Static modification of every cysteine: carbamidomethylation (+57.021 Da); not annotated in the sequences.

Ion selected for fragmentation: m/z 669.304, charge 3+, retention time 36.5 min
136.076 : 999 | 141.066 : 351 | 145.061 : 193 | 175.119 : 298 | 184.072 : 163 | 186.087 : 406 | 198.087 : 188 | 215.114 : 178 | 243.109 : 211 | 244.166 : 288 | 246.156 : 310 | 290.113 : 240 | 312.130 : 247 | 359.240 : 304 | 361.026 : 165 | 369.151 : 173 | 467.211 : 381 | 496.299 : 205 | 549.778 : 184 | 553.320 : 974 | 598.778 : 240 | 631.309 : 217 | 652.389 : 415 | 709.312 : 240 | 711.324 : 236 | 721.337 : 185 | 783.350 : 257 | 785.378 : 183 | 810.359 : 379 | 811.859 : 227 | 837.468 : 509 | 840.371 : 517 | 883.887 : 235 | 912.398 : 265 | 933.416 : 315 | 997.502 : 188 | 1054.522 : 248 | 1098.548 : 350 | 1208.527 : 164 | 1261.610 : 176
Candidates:
1. GSYFTK[+114.0429]TSSPDTADTADK (possible, 60%)
Neutral mass: 2004.890 Da
Peak annotations:
136.076	imm. Y
145.061	b2
290.113	b3-H2O
467.211	y9 2+
721.337	y7
933.416	y9
1208.527	y12

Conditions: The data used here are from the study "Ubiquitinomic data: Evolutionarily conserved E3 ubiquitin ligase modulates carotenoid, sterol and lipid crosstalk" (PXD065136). The sample derives from Phaffia rhodozyma. Digestion of the proteins employed trypsin. Spectra were recorded on Q Exactive HF-X using HCD fragmentation.